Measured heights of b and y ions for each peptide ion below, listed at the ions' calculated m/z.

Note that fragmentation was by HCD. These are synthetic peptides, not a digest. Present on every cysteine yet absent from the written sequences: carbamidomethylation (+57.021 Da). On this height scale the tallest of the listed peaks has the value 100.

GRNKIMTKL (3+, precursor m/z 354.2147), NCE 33
BEGIN PEAKS
m/z 132.102 intensidad 14 "y1"
m/z 214.130 intensidad 23 "b2"
m/z 228.638 intensidad 2 "b4++"
m/z 246.646 intensidad 1 "y4++"
m/z 260.197 intensidad 42 "y2"
m/z 285.180 intensidad 20 "b5++"
m/z 328.173 intensidad 23 "b3"
m/z 350.700 intensidad 3 "b6++"
m/z 361.245 intensidad 19 "y3"
m/z 401.224 intensidad 2 "b7++"
m/z 456.268 intensidad 100 "b4"
m/z 465.271 intensidad 4 "b8++"
m/z 492.285 intensidad 20 "y4"
m/z 569.352 intensidad 11 "b5"
m/z 605.369 intensidad 1 "y5"
m/z 700.392 intensidad 8 "b6"
m/z 801.440 intensidad 3 "b7"
END PEAKS

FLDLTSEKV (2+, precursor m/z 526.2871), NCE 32
BEGIN PEAKS
m/z 118.086 intensidad 3 "y1"
m/z 246.181 intensidad 24 "y2"
m/z 261.160 intensidad 25 "b2"
m/z 375.224 intensidad 7 "y3"
m/z 376.187 intensidad 28 "b3"
m/z 462.256 intensidad 17 "y4"
m/z 563.304 intensidad 29 "y5"
m/z 676.388 intensidad 21 "y6"
m/z 791.415 intensidad 100 "y7"
m/z 904.499 intensidad 20 "y8"
END PEAKS

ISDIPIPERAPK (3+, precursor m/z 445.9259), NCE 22
BEGIN PEAKS
m/z 201.123 intensidad 32 "b2"
m/z 244.166 intensidad 2 "y2"
m/z 316.150 intensidad 20 "b3"
m/z 349.203 intensidad 20 "y6++"
m/z 405.745 intensidad 1 "y7++"
m/z 429.234 intensidad 6 "b4"
m/z 454.272 intensidad 100 "y8++"
m/z 471.304 intensidad 1 "y4"
m/z 510.814 intensidad 26 "y9++"
m/z 526.287 intensidad 6 "b5"
m/z 568.327 intensidad 50 "y10++"
m/z 611.843 intensidad 98 "y11++"
m/z 697.399 intensidad 21 "y6"
m/z 907.536 intensidad 5 "y8"
END PEAKS

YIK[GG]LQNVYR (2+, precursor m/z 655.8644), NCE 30
BEGIN PEAKS
m/z 175.119 intensidad 12 "y1"
m/z 277.155 intensidad 12 "b2"
m/z 338.182 intensidad 14 "y2"
m/z 437.251 intensidad 7 "y3"
m/z 517.791 intensidad 49 "y7++"
m/z 519.293 intensidad 28 "b3"
m/z 551.294 intensidad 25 "y4"
m/z 574.333 intensidad 19 "y8++"
m/z 632.377 intensidad 6 "b4"
m/z 679.352 intensidad 60 "y5"
m/z 760.435 intensidad 2 "b5"
m/z 792.436 intensidad 100 "y6"
m/z 973.547 intensidad 2 "b7"
m/z 1034.574 intensidad 97 "y7"
m/z 1136.610 intensidad 1 "b8"
m/z 1147.658 intensidad 5 "y8"
END PEAKS